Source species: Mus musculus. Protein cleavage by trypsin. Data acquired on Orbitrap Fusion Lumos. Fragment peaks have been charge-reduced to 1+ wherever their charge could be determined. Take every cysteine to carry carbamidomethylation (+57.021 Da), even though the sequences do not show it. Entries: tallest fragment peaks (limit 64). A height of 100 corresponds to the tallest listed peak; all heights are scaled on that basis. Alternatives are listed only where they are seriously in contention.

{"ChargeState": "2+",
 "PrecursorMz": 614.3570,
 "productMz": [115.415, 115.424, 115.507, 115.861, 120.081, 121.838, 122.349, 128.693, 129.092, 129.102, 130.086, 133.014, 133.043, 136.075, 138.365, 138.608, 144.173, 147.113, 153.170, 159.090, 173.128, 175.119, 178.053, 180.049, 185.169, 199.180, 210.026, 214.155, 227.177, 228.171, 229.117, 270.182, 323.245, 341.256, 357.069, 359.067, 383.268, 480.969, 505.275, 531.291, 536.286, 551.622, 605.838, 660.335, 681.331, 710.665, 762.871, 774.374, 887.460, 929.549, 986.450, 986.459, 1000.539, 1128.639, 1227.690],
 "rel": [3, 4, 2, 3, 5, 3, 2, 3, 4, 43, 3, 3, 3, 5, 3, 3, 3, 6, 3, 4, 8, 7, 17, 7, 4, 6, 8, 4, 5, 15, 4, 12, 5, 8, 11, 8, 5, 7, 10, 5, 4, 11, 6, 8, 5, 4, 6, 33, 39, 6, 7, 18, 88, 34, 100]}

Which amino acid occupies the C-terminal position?
Arginine (R).

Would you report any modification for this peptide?
Modifications to report: none.

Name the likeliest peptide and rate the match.
VKLINELNER
How sure: 99%
Runners-up: nothing close

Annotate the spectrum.
1000.539 is y8 | 887.460 is y7 | 1128.639 is y9 | 774.374 is y6 | 228.171 is b2 | 341.256 is b3 | 660.335 is y5 | 175.119 is y1 | 605.838 is precursor-NH3²⁺ | 323.245 is b3-H2O | 531.291 is y4